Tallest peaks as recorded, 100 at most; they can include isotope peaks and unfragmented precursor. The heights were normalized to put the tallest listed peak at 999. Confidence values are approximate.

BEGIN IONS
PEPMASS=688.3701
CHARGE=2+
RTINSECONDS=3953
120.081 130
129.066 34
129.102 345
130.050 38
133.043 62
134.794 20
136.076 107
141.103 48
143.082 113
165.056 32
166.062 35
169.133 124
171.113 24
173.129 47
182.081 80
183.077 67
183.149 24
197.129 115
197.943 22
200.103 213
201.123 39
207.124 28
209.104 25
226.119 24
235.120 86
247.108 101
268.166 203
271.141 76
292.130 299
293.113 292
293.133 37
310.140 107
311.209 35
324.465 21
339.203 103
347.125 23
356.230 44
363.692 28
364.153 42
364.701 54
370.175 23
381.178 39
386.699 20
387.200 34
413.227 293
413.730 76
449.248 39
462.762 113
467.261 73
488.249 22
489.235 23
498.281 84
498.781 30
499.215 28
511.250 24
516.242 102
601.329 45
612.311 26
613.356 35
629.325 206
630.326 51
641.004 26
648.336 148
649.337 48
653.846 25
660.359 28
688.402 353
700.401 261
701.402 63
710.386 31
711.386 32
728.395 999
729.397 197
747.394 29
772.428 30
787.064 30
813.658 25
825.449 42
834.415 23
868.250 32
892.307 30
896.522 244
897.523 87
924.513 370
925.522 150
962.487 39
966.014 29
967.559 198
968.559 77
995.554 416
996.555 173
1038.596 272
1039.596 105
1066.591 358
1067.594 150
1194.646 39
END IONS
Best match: TREEIVPVAAQY
Confidence: probable
Modified residues: none; Formula: C61H98N16O20; Theoretical neutral mass: 1374.7143 Da; Matched intensity: 77%; Bonds covered: 9 of 11; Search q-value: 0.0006; Organism: Trichoplusia ni; Observed mass: 1374.726 Da; Cleavage: one end was not made by the enzyme; Stretches of unproven order: T1-E3
Matched peaks: 136.076 (imm(Y)), 143.082 (AA internal), 169.133 (VP-28 internal), 171.113 (VA internal), 182.081 (y1), 197.129 (VP internal), 200.103 (AQ internal), 268.166 (PVA internal), 271.141 (AAQ internal), 292.130 (y2-18), 293.113 (y2-17), 293.133 (y2-18 isotope), 310.140 (y2), 339.203 (PVAA internal), 364.153 (y3-17), 364.701 (b6^2), 370.175 (b3-17), 381.178 (y3), 387.200 (b3), 413.227 (b7^2), 413.730 (b7^2 isotope), 462.762 (b8^2), 467.261 (PVAAQ internal), 488.249 (a4), 498.281 (b9^2), 498.781 (b9^2 isotope), 499.215 (b4-17), 516.242 (b4), 601.329 (a5), 629.325 (b5), 630.326 (b5 isotope), 648.336 (y6), 649.337 (y6 isotope), 700.401 (a6), 701.402 (a6 isotope), 710.386 (b6-18), 728.395 (b6), 729.397 (b6 isotope), 825.449 (b7), 896.522 (a8), 897.523 (a8 isotope), 924.513 (b8), 925.522 (b8 isotope), 967.559 (a9), 968.559 (a9 isotope), 995.554 (b9), 996.555 (b9 isotope), 1038.596 (a10), 1039.596 (a10 isotope), 1066.591 (b10), 1067.594 (b10 isotope), 1194.646 (b11)

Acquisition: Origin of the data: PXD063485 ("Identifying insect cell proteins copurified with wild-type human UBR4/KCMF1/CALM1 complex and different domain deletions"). The sample was taken from Trichoplusia ni. Conditions of this sample: strain: High Five cells; material: purified recombinant human UBR4/KCMF1/CALM1 complex with copurified insect proteins; extract: HisTrap affinity and size-exclusion purification. Digestion enzyme: Asp-N. Instrument used: Orbitrap Exploris 480. Fragmentation used: HCD.